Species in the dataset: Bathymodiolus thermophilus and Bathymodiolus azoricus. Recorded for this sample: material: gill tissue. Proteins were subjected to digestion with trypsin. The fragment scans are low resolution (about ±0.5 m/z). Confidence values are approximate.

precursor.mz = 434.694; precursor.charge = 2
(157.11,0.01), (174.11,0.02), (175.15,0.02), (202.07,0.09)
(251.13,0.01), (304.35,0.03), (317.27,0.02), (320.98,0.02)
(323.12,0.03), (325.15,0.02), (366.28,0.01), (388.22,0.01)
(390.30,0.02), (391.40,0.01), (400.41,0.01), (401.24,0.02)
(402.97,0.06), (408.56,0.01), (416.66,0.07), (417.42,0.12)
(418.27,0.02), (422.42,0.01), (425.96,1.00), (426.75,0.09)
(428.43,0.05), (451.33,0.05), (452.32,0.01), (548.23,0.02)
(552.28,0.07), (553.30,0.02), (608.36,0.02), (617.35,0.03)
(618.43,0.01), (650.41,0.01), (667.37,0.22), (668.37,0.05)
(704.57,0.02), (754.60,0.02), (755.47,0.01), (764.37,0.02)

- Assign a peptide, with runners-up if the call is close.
  NSDTFER
Conf.: 0.99

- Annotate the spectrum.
  425.96 [precursor-H2O^2+] | 667.37 [y5] | 202.07 [b2] | 552.28 [y4] | 451.33 [y3] | 668.37 [y5 M+1] | 304.35 [y2] | 174.11 [a2] | 401.24 [b4-NH3] | 553.30 [y4 M+1] | 452.32 [y3 M+1]

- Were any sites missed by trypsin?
  None were missed.